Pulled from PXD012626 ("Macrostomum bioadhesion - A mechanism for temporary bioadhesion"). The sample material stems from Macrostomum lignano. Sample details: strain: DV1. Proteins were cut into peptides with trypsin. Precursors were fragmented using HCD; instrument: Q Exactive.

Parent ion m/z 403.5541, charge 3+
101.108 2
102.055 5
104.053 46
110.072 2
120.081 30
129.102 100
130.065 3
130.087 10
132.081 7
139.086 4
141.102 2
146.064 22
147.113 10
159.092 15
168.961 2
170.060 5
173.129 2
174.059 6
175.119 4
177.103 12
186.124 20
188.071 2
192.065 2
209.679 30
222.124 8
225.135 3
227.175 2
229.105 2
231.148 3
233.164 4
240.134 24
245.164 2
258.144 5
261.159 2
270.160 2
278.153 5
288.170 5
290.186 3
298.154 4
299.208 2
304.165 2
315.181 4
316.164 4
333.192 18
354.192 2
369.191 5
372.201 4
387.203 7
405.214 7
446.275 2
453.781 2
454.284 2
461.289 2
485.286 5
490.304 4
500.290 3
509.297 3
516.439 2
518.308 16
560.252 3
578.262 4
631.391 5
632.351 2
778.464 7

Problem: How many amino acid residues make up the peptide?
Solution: Length: 9 residues.

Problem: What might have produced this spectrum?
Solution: [Acetyl]-MEKFLGKWK - 99%

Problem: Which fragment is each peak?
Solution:
- immonium K, 101.108
- immonium E, 102.055
- immonium M, 104.053
- immonium F, 120.081
- y1-H2O, 129.102
- y1-NH3, 130.087
- a1, 146.064
- y1, 147.113
- immonium W, 159.092
- b1, 174.059
- y3(2+), 231.148
- internal LGK, 299.208
- y2-H2O, 315.181
- y2-NH3, 316.164
- y2, 333.192
- internal GKW, 372.201
- internal EKF-H2O, 387.203
- internal EKF, 405.214
- internal KFLG, 446.275
- y7(2+), 453.781
- y7(2+) M+1, 454.284
- y3, 461.289
- internal LGKW, 485.286
- y8-H2O(2+), 509.297
- y4, 518.308
- b4-H2O, 560.252
- b4, 578.262
- y5, 631.391
- y6, 778.464